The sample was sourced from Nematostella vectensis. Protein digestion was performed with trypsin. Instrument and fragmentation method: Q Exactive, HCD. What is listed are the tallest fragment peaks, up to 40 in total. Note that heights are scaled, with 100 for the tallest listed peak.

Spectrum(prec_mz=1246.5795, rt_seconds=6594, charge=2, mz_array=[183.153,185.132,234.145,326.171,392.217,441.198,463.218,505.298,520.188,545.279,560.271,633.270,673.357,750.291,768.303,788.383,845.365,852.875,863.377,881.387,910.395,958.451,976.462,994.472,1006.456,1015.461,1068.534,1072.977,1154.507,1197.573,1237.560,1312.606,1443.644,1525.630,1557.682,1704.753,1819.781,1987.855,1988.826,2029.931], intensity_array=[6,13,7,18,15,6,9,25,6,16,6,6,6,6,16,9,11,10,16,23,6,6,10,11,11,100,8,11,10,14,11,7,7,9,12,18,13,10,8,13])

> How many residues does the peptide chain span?
21 amino acid residues.

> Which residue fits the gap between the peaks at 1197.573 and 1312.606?
The interval measures 115.033 and matches aspartate (D), residue mass 115.027.

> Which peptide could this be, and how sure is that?
ALYDPIDFNMDEYREDIGTSK
Assignment confidence: probable

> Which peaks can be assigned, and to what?
y2 = 234.145, int(DPI) = 326.171, y4 = 392.217, int(DPID) = 441.198, b4 = 463.218, y5 = 505.298, b5 = 560.271, b6 = 673.357, b7 = 788.383, y14^2+ = 852.875, b14-H2O^2+ = 863.377, y15^2+ = 910.395, y17-H2O^2+ = 1006.456, y17^2+ = 1015.461, y9 = 1068.534, y18^2+ = 1072.977, y19^2+ = 1154.507, y10 = 1197.573, precursor-H2O^2+ = 1237.560, y11 = 1312.606, y12 = 1443.644, y13 = 1557.682, y14 = 1704.753, y15 = 1819.781, b16 = 1987.855, y17 = 2029.931

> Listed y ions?
y2, y4, y5, y9, y10, y11, y12, y13, y14, y15, y17, y18 and y19.

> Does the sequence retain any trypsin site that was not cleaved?
Missed sites: 1, after R14.

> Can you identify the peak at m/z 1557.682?
m/z 1557.682 represents y13, namely the last 13 residues (NMDEYREDIGTSK), charge 1+.

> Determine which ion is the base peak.
m/z 1015.461 is due to y17^2+, that is, the last 17 residues (PIDFNMDEYREDIGTSK), charge 2+.